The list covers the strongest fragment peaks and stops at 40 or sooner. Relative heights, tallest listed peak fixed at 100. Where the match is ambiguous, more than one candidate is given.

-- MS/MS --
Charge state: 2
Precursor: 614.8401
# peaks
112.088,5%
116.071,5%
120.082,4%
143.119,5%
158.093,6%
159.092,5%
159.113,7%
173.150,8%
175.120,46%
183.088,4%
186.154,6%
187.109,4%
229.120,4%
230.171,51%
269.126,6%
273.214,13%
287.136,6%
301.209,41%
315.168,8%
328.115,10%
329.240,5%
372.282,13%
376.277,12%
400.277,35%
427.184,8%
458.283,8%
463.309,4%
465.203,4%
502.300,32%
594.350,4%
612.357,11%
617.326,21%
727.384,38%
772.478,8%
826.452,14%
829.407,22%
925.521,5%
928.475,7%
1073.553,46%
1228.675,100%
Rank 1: [TMT6plex]-AVPDDVVER
ID confidence: 99%
Could also be: none close
PTMs: a TMT 6/10/11-plex tag on the N-terminus
Elemental formula: C50[13C]4H90N13[15N]O18
Monoisotopic mass: 1227.6662 Da
Bonds covered: 7 of 8
Source protein: Nitrogen regulatory protein PII (glnK, Q0KEV0)
Location: 64-72
Observed mass: 1227.666 Da
Specificity: one end was not made by the enzyme
Annotated peaks:
* 112.088 = Imm-R-NH3
* 158.093 = y1-NH3
* 175.120 = y1
* 229.120 = internal-VE
* 230.171 = whole tag
* 273.214 = a1
* 287.136 = y2-NH3
* 301.209 = b1
* 328.115 = internal-PDD
* 372.282 = a2
* 400.277 = b2
* 427.184 = internal-VPDD
* 502.300 = y4
* 594.350 = b4-H2O
* 612.357 = b4
* 617.326 = y5
* 727.384 = b5
* 826.452 = b6
* 829.407 = y7
* 925.521 = b7
* 928.475 = y8
* 1228.675 = prec

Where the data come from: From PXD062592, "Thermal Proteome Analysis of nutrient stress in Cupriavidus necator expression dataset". Species: Cupriavidus necator H16. The sample: strain: H16; material: cells. Protease used: trypsin. Note that the instrument was Q Exactive. Multiply charged fragments may be listed at their singly charged m/z, since the data were charge-deconvoluted.